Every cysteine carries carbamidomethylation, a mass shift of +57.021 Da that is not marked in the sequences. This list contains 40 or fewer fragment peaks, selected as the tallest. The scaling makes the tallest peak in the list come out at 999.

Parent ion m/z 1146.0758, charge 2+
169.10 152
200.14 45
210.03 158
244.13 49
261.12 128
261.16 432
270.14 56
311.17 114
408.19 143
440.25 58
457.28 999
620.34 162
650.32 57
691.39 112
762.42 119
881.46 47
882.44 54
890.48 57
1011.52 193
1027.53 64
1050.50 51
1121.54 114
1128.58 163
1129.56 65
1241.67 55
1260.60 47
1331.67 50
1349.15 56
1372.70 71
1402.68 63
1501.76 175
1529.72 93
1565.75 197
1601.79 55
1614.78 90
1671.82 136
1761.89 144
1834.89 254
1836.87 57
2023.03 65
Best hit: APTPYFLEMLTHQAAYPVNK, probability 99%
Modified residues: none
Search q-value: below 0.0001
Precursor neutral mass: 2290.137 Da
Stretches of unproven order: A1-P2, P4-Y5, F6-L7, P17-V18, N19-K20
Interpreted peaks: b2+ at 169.10 | y2-NH3+ at 244.13 | internal-PY at 261.12 | y2+ at 261.16 | b3+ at 270.14 | internal-PVN at 311.17 | internal-PYF at 408.19 | y4-NH3+ at 440.25 | y4+ at 457.28 | y5+ at 620.34 | internal-PYFLE at 650.32 | y6+ at 691.39 | y7+ at 762.42 | y15++ at 881.46 | y8+ at 890.48 | y17++ at 1011.52 | y9+ at 1027.53 | b9+ at 1050.50 | y10+ at 1128.58 | y11+ at 1241.67 | y12+ at 1372.70 | y13+ at 1501.76 | b13+ at 1529.72 | b15+ at 1671.82 | y15+ at 1761.89 | b16+ at 1834.89

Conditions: Enzymatic digestion was performed using trypsin. The instrument in this experiment was Q Exactive.